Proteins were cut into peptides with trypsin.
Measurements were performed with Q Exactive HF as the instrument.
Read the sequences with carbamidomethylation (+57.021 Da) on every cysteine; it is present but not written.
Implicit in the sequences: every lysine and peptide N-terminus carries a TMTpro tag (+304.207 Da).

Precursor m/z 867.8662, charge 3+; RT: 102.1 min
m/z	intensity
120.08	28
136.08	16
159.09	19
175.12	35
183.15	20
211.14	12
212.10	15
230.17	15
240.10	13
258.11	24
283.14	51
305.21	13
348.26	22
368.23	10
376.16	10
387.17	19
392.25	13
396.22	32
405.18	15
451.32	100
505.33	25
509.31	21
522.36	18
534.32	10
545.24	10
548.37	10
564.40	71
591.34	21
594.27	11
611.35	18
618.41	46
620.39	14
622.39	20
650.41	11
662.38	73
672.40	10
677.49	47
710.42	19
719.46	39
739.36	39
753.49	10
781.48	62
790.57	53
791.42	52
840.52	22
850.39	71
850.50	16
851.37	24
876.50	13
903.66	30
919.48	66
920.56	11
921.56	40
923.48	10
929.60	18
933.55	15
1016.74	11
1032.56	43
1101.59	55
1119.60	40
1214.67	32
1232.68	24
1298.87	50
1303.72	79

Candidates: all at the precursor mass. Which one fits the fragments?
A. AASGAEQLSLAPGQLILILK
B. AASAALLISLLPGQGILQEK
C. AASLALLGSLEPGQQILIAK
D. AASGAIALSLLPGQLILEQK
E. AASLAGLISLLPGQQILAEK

A, i.e. AASGAEQLSLAPGQLILILK. Matched b and y ions per candidate: 16 for A, 2 for B, 3 for C, 4 for D and 2 for E.

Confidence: 0.99
Labelled peaks: 240.10 -> EQ-H2O internal, 258.11 -> EQ internal, 283.14 -> PGQ internal, 305.21 -> intact tag, 348.26 -> a1, 396.22 -> PGQL internal, 451.32 -> y1, 509.31 -> PGQLI internal, 534.32 -> b3, 564.40 -> y2, 591.34 -> b4, 622.39 -> PGQLIL internal, 662.38 -> b5, 677.49 -> y3, 790.57 -> y4, 791.42 -> b6, 903.66 -> y5, 919.48 -> b7, 1016.74 -> y6, 1032.56 -> b8, 1101.59 -> b9-H2O, 1119.60 -> b9, 1214.67 -> b10-H2O, 1232.68 -> b10, 1298.87 -> y9, 1303.72 -> b11